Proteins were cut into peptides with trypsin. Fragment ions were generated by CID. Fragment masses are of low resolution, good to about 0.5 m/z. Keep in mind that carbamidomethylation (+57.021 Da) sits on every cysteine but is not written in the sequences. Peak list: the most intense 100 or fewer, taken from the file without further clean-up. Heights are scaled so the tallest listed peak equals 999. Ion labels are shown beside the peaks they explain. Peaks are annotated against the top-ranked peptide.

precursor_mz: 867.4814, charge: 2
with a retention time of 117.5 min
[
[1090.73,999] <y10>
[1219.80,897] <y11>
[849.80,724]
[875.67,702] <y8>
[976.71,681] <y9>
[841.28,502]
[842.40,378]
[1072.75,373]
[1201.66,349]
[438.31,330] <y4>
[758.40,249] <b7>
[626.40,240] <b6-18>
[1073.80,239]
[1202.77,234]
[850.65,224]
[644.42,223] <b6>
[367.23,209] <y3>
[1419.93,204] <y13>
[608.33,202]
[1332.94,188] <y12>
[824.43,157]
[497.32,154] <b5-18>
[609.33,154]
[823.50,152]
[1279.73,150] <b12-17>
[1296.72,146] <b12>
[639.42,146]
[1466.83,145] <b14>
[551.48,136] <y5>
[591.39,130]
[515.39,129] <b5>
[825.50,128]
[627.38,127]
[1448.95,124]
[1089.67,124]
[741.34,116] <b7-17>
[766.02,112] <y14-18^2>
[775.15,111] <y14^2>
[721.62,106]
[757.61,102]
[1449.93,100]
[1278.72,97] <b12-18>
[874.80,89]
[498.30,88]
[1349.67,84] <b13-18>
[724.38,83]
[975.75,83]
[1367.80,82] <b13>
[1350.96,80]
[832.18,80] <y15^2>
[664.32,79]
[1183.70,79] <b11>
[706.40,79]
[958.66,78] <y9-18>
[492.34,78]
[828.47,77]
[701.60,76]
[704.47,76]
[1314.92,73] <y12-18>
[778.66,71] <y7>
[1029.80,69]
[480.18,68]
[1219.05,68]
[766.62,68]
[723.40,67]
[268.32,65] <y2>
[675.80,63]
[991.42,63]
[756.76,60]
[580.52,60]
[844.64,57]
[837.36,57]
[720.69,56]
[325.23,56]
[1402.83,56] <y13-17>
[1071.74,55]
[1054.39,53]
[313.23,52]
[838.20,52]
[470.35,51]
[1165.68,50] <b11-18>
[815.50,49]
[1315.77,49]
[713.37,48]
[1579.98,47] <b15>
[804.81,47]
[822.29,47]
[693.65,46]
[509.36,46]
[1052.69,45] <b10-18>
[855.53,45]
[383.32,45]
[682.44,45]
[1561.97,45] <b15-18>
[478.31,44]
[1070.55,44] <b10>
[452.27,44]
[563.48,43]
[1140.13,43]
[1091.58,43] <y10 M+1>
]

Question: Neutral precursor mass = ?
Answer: M = (m/z − 1.00728) × 2 = 1732.948 Da.

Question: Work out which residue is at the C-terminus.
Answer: That is lysine (K).

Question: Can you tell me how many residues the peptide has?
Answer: 16 residues.

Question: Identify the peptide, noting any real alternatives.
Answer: ANESLENTPNLLAVLK(+8.01) - near certain, 99%

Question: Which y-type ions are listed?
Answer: y2, y3, y4, y5, y7, y8, y9, y10, y11, y12, y13, y14 and y15.